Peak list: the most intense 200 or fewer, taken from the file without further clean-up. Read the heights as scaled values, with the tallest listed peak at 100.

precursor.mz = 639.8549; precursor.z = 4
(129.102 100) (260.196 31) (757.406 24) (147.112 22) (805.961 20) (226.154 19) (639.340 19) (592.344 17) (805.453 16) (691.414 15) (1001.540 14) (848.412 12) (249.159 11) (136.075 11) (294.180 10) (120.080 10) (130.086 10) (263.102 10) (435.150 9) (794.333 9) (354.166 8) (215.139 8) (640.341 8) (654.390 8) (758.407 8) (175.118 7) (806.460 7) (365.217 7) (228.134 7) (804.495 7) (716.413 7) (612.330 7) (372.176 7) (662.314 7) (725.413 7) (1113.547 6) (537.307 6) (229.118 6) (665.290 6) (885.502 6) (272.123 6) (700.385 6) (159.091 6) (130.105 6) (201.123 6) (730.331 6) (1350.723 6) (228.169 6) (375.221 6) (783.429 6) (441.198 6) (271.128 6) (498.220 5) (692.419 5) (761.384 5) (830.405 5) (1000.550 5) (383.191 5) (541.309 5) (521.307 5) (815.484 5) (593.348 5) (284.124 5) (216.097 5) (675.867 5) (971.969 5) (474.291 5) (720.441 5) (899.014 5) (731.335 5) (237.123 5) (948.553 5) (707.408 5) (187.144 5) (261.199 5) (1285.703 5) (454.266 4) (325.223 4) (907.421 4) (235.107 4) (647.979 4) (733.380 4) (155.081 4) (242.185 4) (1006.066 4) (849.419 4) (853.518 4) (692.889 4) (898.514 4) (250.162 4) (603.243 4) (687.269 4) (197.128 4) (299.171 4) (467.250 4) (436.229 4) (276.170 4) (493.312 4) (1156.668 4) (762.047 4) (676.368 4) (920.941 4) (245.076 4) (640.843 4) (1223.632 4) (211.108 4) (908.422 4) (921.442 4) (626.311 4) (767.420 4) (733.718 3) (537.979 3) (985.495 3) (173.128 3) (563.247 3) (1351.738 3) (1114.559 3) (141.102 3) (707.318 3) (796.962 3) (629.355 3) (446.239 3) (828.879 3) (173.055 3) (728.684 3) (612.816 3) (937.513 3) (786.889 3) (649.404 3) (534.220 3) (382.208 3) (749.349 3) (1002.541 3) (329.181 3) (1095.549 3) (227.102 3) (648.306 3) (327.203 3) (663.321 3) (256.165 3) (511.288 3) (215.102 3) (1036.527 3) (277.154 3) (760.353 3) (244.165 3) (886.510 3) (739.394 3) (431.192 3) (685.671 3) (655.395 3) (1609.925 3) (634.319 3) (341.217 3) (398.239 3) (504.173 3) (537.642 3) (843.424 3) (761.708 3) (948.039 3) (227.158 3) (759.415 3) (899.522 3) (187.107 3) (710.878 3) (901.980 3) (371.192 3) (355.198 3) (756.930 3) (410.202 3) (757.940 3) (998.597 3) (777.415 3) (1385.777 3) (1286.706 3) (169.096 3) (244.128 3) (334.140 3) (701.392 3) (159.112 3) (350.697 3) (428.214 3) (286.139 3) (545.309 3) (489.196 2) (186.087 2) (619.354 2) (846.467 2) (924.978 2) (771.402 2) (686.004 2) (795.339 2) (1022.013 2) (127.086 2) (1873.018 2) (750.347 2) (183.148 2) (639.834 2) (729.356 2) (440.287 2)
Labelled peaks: 147.112 y1 +K | 260.196 y2 +L | 375.221 y3 +D | 474.291 y4 +V | 700.385 y6 +PE | 350.697 y6^2 | 757.406 y7 +G | 885.502 y8 +K | 998.597 y9 +L | 1156.668 y11 +GT | 1285.703 y12 +E | 692.889 y13^2 +V | 756.930 y14^2 +K | 1609.925 y15 +P | 805.453 y15^2 | 537.307 y15^3 | 898.514 y17^2 +SV | 948.039 y18^2 +V | 228.169 b2 +VK | 662.314 b6 | 761.384 b7 +V | 848.412 b8 +S | 129.102 y1-H2O | 130.086 y1-NH3 | 242.185 y2-H2O | 739.394 y7-H2O | 541.309 y10-H2O^2 | 846.467 y16-NH3^2 | 382.208 b4-H2O | 383.191 b4-NH3 | 830.405 b8-H2O | 771.402 b15-NH3^2 | 634.319 a6 | 284.124 int. GPE | 286.139 int. VEG | 325.223 int. VPK | 435.150 int. GDFD | 441.198 int. PEVD | 454.266 int. PKVE | 511.288 int. PKVEG | 612.330 int. PKVEGT | 120.080 immonium F | 130.105 y1-H2O M+1 | 261.199 y2 M+1 | 537.642 y15^3 M+1 | 537.979 y15^3 M+2 | 663.321 b6 M+1 | 701.392 y6 M+1 | 758.407 y7 M+1 | 759.415 y7 M+2 | 805.961 y15^2 M+1 | 806.460 y15^2 M+2 | 849.419 b8 M+1 | 886.510 y8 M+1 | 899.014 y17^2 M+1 | 899.522 y17^2 M+2 | 1286.706 y12 M+1
Best hit: VKGDFDVSVPKVEGTLKGPEVDLK, probability 0.99
PTMs: none
Bonds covered: 17 of 23
Protein: Neuroblast differentiation-associated protein AHNAK (AHNAK, Q09666)
Protein positions: 4863-4886
Taxon: Homo sapiens
Neutral mass: 2555.390 Da
Residues whose order the peaks leave open: V1-K2, G3-D6, G14-T15, P19-E20

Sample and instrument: The biological source of the sample is Homo sapiens. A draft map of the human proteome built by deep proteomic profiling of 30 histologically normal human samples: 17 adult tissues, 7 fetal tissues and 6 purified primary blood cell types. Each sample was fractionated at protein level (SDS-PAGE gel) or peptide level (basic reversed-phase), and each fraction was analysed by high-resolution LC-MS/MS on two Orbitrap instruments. Proteolysis: trypsin. Peptides were fragmented with HCD.